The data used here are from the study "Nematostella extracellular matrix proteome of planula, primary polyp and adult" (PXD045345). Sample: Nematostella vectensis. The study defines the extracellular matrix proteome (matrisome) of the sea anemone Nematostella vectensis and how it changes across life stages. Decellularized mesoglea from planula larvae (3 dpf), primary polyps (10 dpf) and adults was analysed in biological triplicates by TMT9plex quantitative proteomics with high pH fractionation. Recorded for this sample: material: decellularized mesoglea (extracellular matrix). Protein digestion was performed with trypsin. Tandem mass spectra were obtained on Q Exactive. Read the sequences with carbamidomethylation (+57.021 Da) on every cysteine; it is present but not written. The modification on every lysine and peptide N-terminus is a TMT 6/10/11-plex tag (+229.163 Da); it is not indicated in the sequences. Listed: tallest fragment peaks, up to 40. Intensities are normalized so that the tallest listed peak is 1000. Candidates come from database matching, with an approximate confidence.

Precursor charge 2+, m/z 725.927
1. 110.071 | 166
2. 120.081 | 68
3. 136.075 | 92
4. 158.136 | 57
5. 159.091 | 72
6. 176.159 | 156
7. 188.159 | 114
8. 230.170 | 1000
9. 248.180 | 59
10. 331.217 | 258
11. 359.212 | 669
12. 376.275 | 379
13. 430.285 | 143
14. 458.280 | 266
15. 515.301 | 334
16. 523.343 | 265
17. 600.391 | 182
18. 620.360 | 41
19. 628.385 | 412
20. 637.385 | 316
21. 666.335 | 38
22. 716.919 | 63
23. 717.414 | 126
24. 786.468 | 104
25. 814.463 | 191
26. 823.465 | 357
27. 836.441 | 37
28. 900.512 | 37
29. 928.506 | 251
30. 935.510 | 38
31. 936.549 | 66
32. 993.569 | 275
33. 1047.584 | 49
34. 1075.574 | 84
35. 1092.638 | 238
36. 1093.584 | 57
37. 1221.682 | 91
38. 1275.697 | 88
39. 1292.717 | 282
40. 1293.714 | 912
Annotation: 120.08 [imm(F)] | 159.09 [imm(W)] | 230.17 [whole tag] | 331.22 [a1] | 359.21 [b1] | 376.28 [y1] | 430.29 [a2] | 458.28 [b2] | 515.30 [b3] | 523.34 [y2] | 600.39 [a4] | 620.36 [y3-NH3] | 628.39 [b4] | 637.39 [y3] | 716.92 [parent-H2O 2+] | 717.41 [parent-NH3 2+] | 786.47 [a5] | 814.46 [b5] | 823.47 [y4] | 900.51 [a6] | 928.51 [b6] | 936.55 [y5] | 993.57 [y6] | 1047.58 [a7] | 1075.57 [b7] | 1092.64 [y7]
Peptide candidates:
1. EVGLWNFK 99%
Modified residues: only the fixed ones; Theoretical neutral mass: 1449.8386 Da; Matched intensity: 74%; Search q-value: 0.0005; From protein: Nuclear-interacting partner of ALK (NEMVEDRAFT_v1g240625, A7RTT0); Protein positions: 171-178; Observed mass: 1449.839 Da; Order not fixed by the main ion series: none